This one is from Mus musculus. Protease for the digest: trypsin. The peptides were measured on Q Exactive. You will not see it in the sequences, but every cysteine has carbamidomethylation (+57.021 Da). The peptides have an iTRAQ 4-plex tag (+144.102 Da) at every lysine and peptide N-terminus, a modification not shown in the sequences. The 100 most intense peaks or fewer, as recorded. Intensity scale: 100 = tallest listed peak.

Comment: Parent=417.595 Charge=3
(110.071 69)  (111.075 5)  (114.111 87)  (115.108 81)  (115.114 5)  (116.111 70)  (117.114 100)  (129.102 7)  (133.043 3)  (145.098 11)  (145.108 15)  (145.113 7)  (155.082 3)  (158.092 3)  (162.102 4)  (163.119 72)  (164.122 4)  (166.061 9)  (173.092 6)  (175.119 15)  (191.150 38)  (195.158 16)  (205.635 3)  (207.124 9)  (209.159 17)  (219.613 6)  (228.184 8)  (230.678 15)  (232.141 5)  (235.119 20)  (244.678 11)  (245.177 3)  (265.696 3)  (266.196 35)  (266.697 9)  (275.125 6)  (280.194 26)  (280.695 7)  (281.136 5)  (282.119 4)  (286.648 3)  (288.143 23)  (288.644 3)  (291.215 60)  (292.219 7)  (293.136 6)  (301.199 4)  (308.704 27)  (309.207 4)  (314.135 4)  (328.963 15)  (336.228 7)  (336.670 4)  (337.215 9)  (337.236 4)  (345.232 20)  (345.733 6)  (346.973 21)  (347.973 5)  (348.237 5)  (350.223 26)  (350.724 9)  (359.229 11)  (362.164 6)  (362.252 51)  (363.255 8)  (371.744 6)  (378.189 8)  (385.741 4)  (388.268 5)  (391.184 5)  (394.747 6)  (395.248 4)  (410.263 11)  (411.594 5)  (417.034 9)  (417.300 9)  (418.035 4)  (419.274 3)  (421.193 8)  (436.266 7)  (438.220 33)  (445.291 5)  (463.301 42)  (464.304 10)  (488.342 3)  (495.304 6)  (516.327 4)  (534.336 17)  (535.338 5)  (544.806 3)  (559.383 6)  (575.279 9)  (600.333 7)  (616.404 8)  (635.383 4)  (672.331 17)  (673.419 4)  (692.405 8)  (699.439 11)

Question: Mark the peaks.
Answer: tag reporter = 114.111, tag reporter = 115.108, tag reporter = 115.114, tag reporter = 116.111, tag reporter = 117.114, intact tag = 145.108, b1^2 = 209.159, b2^2 = 244.678, b2^2 isotope = 245.177, b3^2 = 280.194, b3^2 isotope = 280.695, y1 = 291.215, y1 isotope = 292.219, b4^2 = 308.704, b4^2 isotope = 309.207, b5-18^2 = 350.223, b5-18^2 isotope = 350.724, b5^2 = 359.229, y2 = 362.252, y2 isotope = 363.255, b6-18^2 = 385.741, b6^2 = 394.747, b6^2 isotope = 395.248, precursor-18^3 = 411.594, b7-18^2 = 436.266, y3-18 = 445.291, y3 = 463.301, y3 isotope = 464.304, b2 = 488.342, y4-18 = 516.327, y4 = 534.336, y4 isotope = 535.338, b3 = 559.383, b4 = 616.404, y5 = 635.383, y6 = 692.405, b5-18 = 699.439

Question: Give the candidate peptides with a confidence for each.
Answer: {"KAAGTATAK": 0.99}

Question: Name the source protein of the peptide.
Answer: Histone H1.4 (H1-4, P43274), residues 140 to 148.

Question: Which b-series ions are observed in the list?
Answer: b1, b2, b3, b4, b5 and b6.

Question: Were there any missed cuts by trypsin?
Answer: Missed sites: 1, after K1.

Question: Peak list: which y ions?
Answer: y1, y2, y3, y4, y5 and y6.